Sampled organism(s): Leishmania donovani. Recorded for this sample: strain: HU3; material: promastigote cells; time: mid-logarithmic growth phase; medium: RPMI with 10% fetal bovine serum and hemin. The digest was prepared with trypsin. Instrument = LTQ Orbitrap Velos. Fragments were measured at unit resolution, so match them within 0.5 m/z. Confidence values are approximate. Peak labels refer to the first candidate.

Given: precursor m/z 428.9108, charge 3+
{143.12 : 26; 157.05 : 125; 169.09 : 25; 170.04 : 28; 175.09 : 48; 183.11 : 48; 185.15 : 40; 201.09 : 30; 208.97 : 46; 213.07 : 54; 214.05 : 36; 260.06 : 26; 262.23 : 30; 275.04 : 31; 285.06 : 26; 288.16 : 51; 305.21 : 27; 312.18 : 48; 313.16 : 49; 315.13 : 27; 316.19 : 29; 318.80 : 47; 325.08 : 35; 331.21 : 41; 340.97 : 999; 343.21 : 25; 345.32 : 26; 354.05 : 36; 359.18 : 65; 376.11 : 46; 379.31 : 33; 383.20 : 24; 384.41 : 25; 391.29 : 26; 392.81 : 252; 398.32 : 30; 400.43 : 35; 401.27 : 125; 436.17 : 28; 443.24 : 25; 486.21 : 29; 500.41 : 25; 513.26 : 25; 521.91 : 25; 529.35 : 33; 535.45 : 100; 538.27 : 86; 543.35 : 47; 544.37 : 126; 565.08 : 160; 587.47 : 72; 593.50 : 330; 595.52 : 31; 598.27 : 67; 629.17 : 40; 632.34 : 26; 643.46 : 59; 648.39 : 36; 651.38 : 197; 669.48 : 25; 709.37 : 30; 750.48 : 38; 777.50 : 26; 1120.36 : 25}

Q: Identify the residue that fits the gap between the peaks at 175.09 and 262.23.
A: The separation is 87.14, consistent with serine (S) at residue mass 87.03.

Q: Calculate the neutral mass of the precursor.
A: 1283.711 Da. Working: subtract the proton mass 1.00728 from the m/z, then multiply by 3.

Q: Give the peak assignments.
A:
y_1	175.09
y_2	262.23
y_4	538.27
y_5	651.38
y_6	750.48
y_10^2	565.08
y_11^2	593.50
b_2	157.05
b_5	398.32
b_6	535.45
y_3-18	391.29

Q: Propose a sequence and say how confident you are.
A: VGGALHVLEFSR
Probability: 99%

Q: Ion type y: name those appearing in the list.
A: y1, y2, y4, y5, y6, y10 and y11.

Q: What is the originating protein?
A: 2-methoxy-6-polyprenyl-1,4-benzoquinol methylase, mitochondrial (P55905), residues 168 to 179.